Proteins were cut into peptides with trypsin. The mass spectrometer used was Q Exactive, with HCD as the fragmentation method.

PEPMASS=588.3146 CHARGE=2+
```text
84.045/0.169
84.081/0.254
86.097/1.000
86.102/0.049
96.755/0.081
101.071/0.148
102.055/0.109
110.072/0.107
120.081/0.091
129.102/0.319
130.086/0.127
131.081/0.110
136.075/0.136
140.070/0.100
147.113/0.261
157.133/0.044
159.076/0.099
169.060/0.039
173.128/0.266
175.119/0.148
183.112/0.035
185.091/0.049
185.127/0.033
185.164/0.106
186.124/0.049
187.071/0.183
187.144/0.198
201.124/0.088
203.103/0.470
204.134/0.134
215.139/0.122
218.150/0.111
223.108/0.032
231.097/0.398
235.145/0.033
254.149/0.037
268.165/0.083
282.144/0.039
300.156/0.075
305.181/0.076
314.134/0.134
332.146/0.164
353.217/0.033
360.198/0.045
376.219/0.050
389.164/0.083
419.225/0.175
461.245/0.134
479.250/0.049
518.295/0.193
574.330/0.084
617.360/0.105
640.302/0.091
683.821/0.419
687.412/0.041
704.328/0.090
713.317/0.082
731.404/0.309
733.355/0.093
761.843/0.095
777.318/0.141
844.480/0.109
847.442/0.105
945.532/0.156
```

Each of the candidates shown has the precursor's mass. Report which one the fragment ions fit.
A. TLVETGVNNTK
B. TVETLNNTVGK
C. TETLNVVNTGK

The answer is TETLNVVNTGK, option C. How many b and y ions does each candidate match? 2 for A, 4 for B and 11 for C.

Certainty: very strong, 99%
Fragment ions: 84.045 -> immonium E-H2O; 84.081 -> immonium K-NH3; 86.097 -> immonium L/I; 102.055 -> immonium E; 129.102 -> y1-H2O; 130.086 -> y1-NH3; 131.081 -> internal TG-CO; 147.113 -> y1; 159.076 -> internal TG; 186.124 -> y2-H2O; 187.144 -> internal TL-CO; 203.103 -> a2; 204.134 -> y2; 215.139 -> internal TL; 231.097 -> b2; 305.181 -> y3; 314.134 -> b3-H2O; 332.146 -> b3; 419.225 -> y4; 518.295 -> y5; 617.360 -> y6; 731.404 -> y7; 844.480 -> y8; 945.532 -> y9